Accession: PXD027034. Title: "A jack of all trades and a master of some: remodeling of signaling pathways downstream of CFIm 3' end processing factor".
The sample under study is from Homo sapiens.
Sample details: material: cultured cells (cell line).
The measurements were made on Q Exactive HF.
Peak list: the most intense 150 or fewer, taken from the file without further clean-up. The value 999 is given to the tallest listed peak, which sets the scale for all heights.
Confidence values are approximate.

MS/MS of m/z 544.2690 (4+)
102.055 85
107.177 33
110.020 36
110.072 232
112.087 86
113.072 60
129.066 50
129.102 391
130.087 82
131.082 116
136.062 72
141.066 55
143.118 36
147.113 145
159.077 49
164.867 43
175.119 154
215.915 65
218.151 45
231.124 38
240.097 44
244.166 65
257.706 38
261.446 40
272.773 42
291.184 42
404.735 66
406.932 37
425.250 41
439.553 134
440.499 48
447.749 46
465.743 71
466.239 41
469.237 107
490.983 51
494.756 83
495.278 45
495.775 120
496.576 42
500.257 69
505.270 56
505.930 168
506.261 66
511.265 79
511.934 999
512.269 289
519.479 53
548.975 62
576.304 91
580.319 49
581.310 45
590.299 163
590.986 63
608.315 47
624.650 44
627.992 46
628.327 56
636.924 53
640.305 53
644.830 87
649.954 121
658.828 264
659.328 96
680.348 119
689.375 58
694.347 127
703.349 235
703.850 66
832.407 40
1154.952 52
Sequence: unidentified
Measured neutral mass: 2173.047 Da